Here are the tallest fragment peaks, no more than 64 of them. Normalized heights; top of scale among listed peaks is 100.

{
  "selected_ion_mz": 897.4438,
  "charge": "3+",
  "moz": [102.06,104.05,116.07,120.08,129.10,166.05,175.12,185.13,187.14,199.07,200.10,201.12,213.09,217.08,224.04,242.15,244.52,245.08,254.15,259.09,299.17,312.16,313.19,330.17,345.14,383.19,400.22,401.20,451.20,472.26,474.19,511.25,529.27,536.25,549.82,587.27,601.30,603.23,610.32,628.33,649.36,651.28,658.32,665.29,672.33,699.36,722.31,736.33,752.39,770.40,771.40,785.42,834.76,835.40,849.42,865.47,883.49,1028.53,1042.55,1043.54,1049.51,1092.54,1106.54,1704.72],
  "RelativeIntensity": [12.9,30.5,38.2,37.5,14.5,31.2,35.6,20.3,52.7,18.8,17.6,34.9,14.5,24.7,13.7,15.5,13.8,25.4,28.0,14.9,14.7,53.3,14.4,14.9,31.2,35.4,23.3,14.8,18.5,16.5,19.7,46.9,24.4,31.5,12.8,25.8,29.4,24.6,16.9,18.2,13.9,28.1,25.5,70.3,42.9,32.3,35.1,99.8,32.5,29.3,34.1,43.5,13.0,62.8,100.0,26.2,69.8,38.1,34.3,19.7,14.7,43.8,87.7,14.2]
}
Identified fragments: [(175.12, "y1 +R"), (536.25, "y4 +AM(ox)E(me)"), (665.29, "y5 +E"), (736.33, "y6 +A"), (849.42, "y7 +I"), (1049.51, "y9 +SL"), (1106.54, "y10 +G"), (217.08, "b2 +ES"), (330.17, "b3 +I"), (401.20, "b4 +A"), (529.27, "b5 +Q"), (628.33, "b6 +V"), (699.36, "b7 +A"), (770.40, "b8 +A"), (883.49, "b9 +I"), (672.33, "y6-CH4SO"), (785.42, "y7-CH4SO"), (1042.55, "y10-CH4SO"), (199.07, "b2-H2O"), (312.16, "b3-H2O"), (383.19, "b4-H2O"), (511.25, "b5-H2O"), (610.32, "b6-H2O"), (752.39, "b8-H2O"), (865.47, "b9-H2O"), (102.06, "a1"), (185.13, "internal-IA"), (200.10, "internal-AQ"), (201.12, "internal-SI"), (242.15, "internal-VAA"), (245.08, "internal-DE"), (259.09, "internal-EE"), (299.17, "internal-AQV"), (345.14, "internal-SAAD"), (400.22, "internal-SIAQ"), (104.05, "immonium M")]
Proposed peptide: ESIAQVAAISAADEEVGSLIAEAM(ox)E(me)R
Est. probability: 55%
Alternatives: ESIAQVAAISAADEEVGSLIAE(me)AM(ox)ER [15%]
These differ only in where the modification sits.

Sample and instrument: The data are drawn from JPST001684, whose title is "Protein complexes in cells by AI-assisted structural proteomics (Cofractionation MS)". Source organism: Bacillus subtilis subsp. subtilis str. 168. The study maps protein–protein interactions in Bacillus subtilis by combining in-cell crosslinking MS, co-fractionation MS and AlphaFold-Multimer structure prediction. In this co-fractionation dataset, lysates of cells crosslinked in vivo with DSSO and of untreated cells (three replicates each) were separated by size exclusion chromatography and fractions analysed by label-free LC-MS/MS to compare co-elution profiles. Recorded for this sample: strain: 168. Peptides were produced with trypsin as the protease. Run on Q Exactive.